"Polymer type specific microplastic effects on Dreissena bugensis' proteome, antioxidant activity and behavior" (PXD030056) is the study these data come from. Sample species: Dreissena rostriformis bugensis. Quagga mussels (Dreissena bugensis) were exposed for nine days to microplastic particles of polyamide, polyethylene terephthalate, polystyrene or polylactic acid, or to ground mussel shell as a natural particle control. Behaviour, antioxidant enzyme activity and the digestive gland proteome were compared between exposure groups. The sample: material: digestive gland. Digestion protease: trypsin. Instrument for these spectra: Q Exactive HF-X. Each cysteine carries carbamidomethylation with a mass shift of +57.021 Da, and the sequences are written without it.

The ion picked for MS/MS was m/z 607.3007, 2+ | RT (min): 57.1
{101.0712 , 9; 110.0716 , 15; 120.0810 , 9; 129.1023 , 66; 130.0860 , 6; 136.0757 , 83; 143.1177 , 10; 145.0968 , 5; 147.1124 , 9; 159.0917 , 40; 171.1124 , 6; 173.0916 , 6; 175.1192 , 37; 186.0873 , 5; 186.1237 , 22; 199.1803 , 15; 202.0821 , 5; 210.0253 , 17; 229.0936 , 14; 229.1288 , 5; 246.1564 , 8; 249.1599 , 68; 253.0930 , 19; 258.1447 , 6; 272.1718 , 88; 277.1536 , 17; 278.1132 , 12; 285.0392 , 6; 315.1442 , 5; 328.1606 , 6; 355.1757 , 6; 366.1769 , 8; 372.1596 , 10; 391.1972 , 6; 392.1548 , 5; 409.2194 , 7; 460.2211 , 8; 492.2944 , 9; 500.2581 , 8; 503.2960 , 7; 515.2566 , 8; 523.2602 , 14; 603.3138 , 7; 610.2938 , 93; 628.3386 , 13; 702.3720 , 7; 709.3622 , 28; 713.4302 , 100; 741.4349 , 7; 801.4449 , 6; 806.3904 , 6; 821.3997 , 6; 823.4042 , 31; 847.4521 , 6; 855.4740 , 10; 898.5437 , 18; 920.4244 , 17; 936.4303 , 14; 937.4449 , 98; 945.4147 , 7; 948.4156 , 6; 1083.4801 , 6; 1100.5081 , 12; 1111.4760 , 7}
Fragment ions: 175.1192 [y1], 246.1564 [y2], 409.2194 [y3], 523.2602 [y4], 610.2938 [y5], 709.3622 [y6], 823.4042 [y7], 937.4449 [y8], 1100.5081 [y9], 277.1536 [b2], 391.1972 [b3], 229.1288 [y2-NH3], 806.3904 [y7-NH3], 920.4244 [y8-NH3], 460.2211 [y8-H2O^2+], 1083.4801 [y9-NH3], 249.1599 [a2], 202.0821 [internal SN], 229.0936 [internal NN], 278.1132 [internal YN], 328.1606 [internal NNV], 392.1548 [internal YNN], 136.0757 [imm(Y)]
Candidate sequences:
1. LYNNVSNYAR [0.99]
Modified residues: none
Backbone bonds with an ion: 9 of 9
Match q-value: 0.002
Protein match: Clathrin heavy chain (DPMN_010657, A0A9D4N2J7)
Cleavage: one end was not made by the enzyme